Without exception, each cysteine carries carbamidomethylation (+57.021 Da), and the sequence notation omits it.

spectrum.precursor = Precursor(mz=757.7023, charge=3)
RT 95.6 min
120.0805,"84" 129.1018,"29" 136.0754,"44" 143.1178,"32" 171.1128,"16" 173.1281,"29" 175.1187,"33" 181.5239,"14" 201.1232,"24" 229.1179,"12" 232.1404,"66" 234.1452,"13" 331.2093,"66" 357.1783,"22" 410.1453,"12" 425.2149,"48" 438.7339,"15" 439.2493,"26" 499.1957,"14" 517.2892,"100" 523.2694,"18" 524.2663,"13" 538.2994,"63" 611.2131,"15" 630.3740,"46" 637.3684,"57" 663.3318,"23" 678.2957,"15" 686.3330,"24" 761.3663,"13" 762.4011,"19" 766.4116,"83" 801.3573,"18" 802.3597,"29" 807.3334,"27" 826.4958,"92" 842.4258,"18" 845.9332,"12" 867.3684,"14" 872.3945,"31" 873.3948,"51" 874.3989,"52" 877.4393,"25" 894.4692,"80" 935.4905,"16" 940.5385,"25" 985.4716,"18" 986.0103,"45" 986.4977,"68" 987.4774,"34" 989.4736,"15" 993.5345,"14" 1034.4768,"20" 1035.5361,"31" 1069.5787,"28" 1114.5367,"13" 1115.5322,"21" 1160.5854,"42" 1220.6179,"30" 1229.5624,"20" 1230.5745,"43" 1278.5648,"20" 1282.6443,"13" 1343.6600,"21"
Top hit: GVYGPWTVESSDVQEVISYR
Reliability: 0.90
Also possible: none found
Theoretical neutral mass: 2270.0855 Da
Precursor error: -0.2 ppm
Intensity explained: 28%
Bond coverage: 9 of 19
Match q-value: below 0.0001
Protein: Uncharacterized protein (KIW84_065278, A0A9D5A9F7)
Organism: Pisum sativum
Measured neutral mass: 2270.085 Da
Assigned peaks:
ion	m/z
a2	129.10
imm. Y	136.08
y1	175.12
int(VQE)	357.18
y3	425.21
y7-18^2	438.73
y4	538.30
y5	637.37
b7	761.37
y6	766.41
b8-18	842.43
y7-17	877.44
y7	894.47
b9	989.47
y8	993.53
b12	1278.56

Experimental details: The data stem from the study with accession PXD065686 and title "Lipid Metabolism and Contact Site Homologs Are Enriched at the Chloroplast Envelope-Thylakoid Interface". Sample source (organism): Lathyrus oleraceus. The sample: material: chloroplast membrane fraction; extract: sucrose gradient membrane fraction, in-gel tryptic digest. Digestion was done with trypsin. Note that the instrument was Orbitrap Eclipse.